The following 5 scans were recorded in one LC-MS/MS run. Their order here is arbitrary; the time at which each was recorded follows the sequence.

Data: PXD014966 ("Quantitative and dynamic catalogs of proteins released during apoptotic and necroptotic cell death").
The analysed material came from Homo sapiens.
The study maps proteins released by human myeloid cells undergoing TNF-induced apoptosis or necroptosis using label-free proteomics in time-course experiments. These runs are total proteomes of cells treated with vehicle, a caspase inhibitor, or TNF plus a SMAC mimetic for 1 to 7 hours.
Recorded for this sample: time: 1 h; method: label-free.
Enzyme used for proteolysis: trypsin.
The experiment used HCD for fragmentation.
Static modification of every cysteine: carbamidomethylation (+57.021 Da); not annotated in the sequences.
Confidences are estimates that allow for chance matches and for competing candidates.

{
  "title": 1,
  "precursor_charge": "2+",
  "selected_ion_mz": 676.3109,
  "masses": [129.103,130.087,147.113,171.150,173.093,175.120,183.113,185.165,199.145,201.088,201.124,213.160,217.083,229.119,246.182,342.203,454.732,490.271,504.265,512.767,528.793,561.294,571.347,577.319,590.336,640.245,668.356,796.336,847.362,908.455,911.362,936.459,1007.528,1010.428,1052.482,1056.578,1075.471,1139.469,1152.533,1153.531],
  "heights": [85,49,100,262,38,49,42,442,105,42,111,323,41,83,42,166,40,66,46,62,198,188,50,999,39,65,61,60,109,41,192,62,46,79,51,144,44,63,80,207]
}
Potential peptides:
1) IVEVN(deam)GVCM(ox)EGK (0.90)
Peaks accounted for:
185.17,a2
213.16,b2
911.36,y8
342.20,b3
847.36,y8-64
147.11,y1
129.10,y1-18
1010.43,y9
640.25,y5
1139.47,y10
796.34,y7
130.09,y1-17
1075.47,y10-64
Elution time: 33.2 minutes

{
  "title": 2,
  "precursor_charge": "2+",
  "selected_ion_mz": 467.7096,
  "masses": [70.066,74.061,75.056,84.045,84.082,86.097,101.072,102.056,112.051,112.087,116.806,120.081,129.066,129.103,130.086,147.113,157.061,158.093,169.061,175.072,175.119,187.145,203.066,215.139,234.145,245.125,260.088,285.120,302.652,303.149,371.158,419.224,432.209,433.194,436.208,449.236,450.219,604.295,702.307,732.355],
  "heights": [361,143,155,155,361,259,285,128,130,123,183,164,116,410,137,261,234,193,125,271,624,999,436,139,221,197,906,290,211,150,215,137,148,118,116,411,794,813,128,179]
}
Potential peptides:
1) SDGAPASDSK (0.99)
Peaks accounted for:
260.09,b3
604.30,y6
203.07,b2
129.10,y1-18
70.07,imm(P)
84.08,imm(K-17)
175.07,a2
147.11,y1
234.15,y2
371.16,int. PASD
302.65,y6^2
732.36,y8
130.09,y1-17
436.21,y4
Elution time: 6.7 minutes

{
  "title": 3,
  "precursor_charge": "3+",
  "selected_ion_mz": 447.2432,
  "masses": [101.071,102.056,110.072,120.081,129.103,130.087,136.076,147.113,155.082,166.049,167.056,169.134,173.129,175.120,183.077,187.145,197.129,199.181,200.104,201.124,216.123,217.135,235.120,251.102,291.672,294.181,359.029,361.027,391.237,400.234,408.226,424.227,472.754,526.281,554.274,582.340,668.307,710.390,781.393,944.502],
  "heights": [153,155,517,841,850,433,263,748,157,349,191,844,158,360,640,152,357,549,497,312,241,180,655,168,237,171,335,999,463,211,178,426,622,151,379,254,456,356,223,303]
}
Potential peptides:
1) AQPVPHYGVPFK (0.99)
Peaks accounted for:
129.10,y1-18
169.13,int. PV-28
120.08,imm(F)
147.11,y1
235.12,int. PH
183.08,b2-17
472.75,y8^2
110.07,imm(H)
200.10,b2
391.24,y3
130.09,y1-17
424.23,y7^2
554.27,int. PHYGV
197.13,int. PV
710.39,y6
944.50,y8
136.08,imm(Y)
294.18,y2
101.07,imm(Q)
Elution time: 49.3 minutes

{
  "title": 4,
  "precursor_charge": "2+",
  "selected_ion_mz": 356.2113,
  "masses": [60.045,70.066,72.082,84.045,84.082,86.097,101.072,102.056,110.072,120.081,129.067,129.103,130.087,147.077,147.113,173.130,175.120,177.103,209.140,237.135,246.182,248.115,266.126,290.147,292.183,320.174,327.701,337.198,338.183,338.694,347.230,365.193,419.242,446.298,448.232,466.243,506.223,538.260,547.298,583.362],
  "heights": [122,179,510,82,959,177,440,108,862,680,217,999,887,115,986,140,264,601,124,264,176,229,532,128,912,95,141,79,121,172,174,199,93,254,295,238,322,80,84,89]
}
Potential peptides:
1) GAHVTVK (0.99)
Peaks accounted for:
129.10,y1-18
147.11,y1
84.08,imm(K-17)
292.18,y5^2
130.09,y1-17
110.07,imm(H)
266.13,b3
72.08,imm(V)
101.07,a2
448.23,b5-18
237.14,int. HV
446.30,y4
466.24,b5
248.12,b3-18
129.07,b2
365.19,b4
246.18,y2
347.23,y3
327.70,y6^2
209.14,int. HV-28
338.18,int. HVT
320.17,int. HVT-18
583.36,y5
547.30,b6-18
337.20,a4
Elution time: 12.0 minutes

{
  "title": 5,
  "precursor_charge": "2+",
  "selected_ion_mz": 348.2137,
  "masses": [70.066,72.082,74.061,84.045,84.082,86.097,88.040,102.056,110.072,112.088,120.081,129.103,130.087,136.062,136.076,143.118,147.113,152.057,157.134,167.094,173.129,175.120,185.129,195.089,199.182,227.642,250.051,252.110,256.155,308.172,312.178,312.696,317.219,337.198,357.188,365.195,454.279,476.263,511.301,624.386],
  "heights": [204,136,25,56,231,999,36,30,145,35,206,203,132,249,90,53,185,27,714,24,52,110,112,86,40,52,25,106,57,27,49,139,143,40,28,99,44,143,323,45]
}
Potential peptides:
1) ALGHGLK (0.95)
Peaks accounted for:
86.10,imm(L/I)
157.13,a2
511.30,y5
84.08,imm(K-17)
129.10,y1-18
147.11,y1
110.07,imm(H)
317.22,y3
312.70,y6^2
130.09,y1-17
185.13,b2
252.11,int. GHG
365.20,int. LGHG
195.09,int. GH
256.16,y5^2
227.64,y4^2
624.39,y6
454.28,y4
308.17,int. LGH
167.09,int. GH-28
Elution time: 22.7 minutes